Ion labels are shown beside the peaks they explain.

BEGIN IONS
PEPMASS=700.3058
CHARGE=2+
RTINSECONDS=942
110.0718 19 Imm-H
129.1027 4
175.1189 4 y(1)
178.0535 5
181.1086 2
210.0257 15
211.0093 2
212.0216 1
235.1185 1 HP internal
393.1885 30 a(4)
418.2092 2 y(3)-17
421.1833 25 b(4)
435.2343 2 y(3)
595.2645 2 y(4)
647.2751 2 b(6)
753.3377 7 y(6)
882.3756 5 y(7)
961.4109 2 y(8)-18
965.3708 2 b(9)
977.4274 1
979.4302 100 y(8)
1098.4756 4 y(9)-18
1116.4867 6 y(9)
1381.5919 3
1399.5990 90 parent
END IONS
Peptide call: [Gln->pyro-Glu]-QTAHPESAC[Carbamidomethyl]PYR
Confidence in the match: 99%
Molecular formula: C59H86N18O20S
Matched intensity: 90%
Bond coverage: 7 of 11
Protein match: Zinc finger protein (ACA1_066080, L8GXW3)
Protein positions: 221-232
Organism: Acanthamoeba castellanii
Stretches of unproven order: Q1-A3, S7-A8, P10-Y11

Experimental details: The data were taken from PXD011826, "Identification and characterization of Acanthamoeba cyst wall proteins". The specimen is from Acanthamoeba castellanii str. Neff. Sample conditions: strain: Neff; material: purified mature cyst walls. Peptides were produced with trypsin as the protease.